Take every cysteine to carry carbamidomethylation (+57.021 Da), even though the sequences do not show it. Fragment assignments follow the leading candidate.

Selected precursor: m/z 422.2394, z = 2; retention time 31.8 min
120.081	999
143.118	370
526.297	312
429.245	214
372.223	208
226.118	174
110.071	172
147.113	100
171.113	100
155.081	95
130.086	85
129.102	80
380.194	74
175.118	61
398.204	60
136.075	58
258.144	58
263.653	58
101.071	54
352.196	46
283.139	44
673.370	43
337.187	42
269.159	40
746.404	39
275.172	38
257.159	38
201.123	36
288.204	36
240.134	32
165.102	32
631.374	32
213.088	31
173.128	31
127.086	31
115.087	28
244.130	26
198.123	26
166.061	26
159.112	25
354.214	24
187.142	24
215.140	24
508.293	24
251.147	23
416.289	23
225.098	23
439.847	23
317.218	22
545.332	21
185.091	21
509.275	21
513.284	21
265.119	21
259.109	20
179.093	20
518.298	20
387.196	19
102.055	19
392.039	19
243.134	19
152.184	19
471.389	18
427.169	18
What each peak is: 101.071 is immonium Q, 120.081 is immonium F, 127.086 is int. PG-CO, 129.102 is y1-H2O+, 130.086 is y1-NH3+, 143.118 is a2+, 147.113 is y1+, 155.081 is int. PG, 171.113 is b2+, 198.123 is int. PQ-CO, 226.118 is int. PQ, 257.159 is y2-H2O+, 258.144 is y2-NH3+, 263.653 is y5++, 275.172 is y2+, 283.139 is int. GPQ, 337.187 is y6++, 354.214 is y3-H2O+, 372.223 is y3+, 380.194 is int. PGPQ, 429.245 is y4+, 509.275 is y5-NH3+, 526.297 is y5+, 673.370 is y6+
Best match: GLFPGPQK
Probability correct: 0.99
Alternatives: -
Elemental formula: C40H62N10O10 | Monoisotopic mass: 842.4650 Da | Error: -0.9 ppm | Explained intensity: 72% | Bonds covered: 6 of 7 | Measured neutral mass: 842.464 Da | Residues the ladder does not order: G1-L2

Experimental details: Experimental condition: run type: standard. Fragmentation: HCD. The peptides are synthetic standards.